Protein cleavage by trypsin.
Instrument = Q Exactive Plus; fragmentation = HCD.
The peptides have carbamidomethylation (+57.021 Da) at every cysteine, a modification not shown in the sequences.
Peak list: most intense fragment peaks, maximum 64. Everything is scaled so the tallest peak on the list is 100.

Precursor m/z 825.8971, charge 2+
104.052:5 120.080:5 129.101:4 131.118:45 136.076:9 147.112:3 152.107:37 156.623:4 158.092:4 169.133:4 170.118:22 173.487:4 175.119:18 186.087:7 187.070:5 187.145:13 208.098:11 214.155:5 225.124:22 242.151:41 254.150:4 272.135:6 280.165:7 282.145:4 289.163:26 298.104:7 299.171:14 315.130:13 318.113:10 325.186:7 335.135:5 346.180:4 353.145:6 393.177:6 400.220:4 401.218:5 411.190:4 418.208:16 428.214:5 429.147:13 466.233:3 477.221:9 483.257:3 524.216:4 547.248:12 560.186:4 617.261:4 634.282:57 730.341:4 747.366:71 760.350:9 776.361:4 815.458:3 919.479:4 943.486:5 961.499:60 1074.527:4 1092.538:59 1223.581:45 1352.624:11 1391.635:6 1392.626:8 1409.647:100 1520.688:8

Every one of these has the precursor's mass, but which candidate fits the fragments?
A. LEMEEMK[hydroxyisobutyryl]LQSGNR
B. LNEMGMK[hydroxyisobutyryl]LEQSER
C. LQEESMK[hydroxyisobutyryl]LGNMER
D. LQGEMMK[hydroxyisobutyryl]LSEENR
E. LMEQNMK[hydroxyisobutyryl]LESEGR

Candidate D, LQGEMMK[hydroxyisobutyryl]LSEENR.

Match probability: 90%
Fragment assignments: y1 (175.119), y2 (289.163), y3 (418.208), y4 (547.248), y5 (634.282), y6 (747.366), y7 (961.499), y8 (1092.538), y9 (1223.581), y10 (1352.624), y11 (1409.647), b2 (242.151), b3 (299.171), b4 (428.214), y1-NH3 (158.092), y2-NH3 (272.135), y5-NH3 (617.261), y6-NH3 (730.341), y7-H2O (943.486), y8-H2O (1074.527), y11-H2O (1391.635), y11-NH3 (1392.626), y12-NH3 (1520.688), y12-H2O^2+ (760.350), b2-NH3 (225.124), b3-NH3 (282.145), b4-NH3 (411.190), a2 (214.155), a4 (400.220), internal QG (186.087), internal GE (187.070), internal QGE (315.130), internal GEM (318.113), internal MK[hydroxyisobutyryl] (346.180), internal MMK[hydroxyisobutyryl] (477.221), M immonium (104.052)